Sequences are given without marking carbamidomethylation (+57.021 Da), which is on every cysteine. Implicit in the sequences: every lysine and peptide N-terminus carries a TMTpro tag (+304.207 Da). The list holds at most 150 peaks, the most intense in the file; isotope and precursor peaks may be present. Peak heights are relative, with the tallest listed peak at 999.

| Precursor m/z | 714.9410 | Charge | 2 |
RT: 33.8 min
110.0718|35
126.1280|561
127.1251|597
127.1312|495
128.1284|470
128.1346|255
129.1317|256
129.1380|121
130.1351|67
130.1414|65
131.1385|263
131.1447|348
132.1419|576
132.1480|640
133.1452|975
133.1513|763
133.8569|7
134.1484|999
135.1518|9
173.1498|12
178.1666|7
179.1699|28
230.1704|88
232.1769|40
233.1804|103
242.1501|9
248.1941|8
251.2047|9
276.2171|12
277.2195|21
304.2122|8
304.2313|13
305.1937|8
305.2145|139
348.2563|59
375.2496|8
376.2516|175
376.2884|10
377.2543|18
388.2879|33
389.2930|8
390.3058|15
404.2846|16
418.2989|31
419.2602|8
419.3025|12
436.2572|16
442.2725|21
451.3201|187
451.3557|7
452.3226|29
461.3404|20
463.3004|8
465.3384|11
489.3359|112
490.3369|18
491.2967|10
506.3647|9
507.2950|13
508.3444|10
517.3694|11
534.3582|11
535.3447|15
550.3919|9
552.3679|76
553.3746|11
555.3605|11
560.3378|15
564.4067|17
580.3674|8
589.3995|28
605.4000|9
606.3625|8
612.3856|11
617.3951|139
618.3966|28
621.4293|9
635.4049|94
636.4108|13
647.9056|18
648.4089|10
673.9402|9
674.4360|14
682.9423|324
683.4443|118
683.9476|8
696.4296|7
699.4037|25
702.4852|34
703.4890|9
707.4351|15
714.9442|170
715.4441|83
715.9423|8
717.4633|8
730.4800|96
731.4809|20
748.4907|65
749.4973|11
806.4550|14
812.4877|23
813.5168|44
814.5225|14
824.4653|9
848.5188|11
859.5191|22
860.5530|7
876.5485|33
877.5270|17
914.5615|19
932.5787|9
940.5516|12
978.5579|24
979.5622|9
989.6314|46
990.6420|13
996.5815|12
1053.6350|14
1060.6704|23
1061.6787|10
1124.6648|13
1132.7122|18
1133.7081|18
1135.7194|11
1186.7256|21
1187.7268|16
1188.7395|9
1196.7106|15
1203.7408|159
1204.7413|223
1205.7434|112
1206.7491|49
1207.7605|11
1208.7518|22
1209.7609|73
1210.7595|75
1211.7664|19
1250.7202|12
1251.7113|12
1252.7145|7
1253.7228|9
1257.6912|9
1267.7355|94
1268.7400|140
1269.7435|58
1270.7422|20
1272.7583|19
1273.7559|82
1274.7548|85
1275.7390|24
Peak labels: 451.3201 y1 +K, 552.3679 y2 +T, 699.4037 y3 +M(ox), 812.4877 y4 +L, 940.5516 y5 +Q, 1053.6350 y6 +L, 376.2516 b1 +A, 489.3359 b2 +L, 617.3951 b3 +Q, 730.4800 b4 +L, 978.5579 b6 +M(ox)T, 534.3582 y2-H2O, 535.3447 y2-NH3, 635.4049 y3-CH4SO, 748.4907 y4-CH4SO, 876.5485 y5-CH4SO, 989.6314 y6-CH4SO, 813.5168 b5-CH4SO, 914.5615 b6-CH4SO, 348.2563 a1, 461.3404 a2, 589.3995 a3, 702.4852 a4, 682.9423 precursor-CH4SO 2+, 714.9442 precursor 2+, 305.2145 intact tag, 126.1280 tag reporter, 127.1251 tag reporter, 127.1312 tag reporter, 128.1284 tag reporter, 128.1346 tag reporter, 129.1317 tag reporter, 129.1380 tag reporter, 130.1351 tag reporter, 130.1414 tag reporter, 131.1385 tag reporter, 131.1447 tag reporter, 132.1419 tag reporter, 132.1480 tag reporter, 133.1452 tag reporter, 133.1513 tag reporter, 134.1484 tag reporter, 135.1518 tag reporter, 377.2543 b1 isotope, 452.3226 y1 isotope, 490.3369 b2 isotope, 553.3746 y2 isotope, 618.3966 b3 isotope, 636.4108 y3-CH4SO isotope, 683.4443 precursor-CH4SO 2+ isotope, 683.9476 precursor-CH4SO 2+ 2nd isotope, 703.4890 a4 isotope, 715.4441 precursor 2+ isotope, 715.9423 precursor 2+ 2nd isotope, 731.4809 b4 isotope, 749.4973 y4-CH4SO isotope, 814.5225 b5-CH4SO isotope, 979.5622 b6 isotope, 990.6420 y6-CH4SO isotope
Suggested sequence: ALQLM(ox)TK (0.99)
Precursor mass error: +0.5 ppm
Matched intensity: 80%
Backbone bonds with an ion: 6 of 6
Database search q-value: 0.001
Organism: Homo sapiens
Precursor neutral mass: 1427.867 Da
Residues whose order the peaks leave open: none

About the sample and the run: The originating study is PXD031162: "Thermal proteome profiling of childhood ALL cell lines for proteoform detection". Taxon: Homo sapiens. Sample conditions: material: cells; health: childhood B cell precursor acute lymphoblastic leukemia; extract: soluble protein after heat treatment; fraction: 56. Proteins were subjected to digestion with trypsin. Mass spectrometer: Q Exactive HF. Fragmentation method: HCD.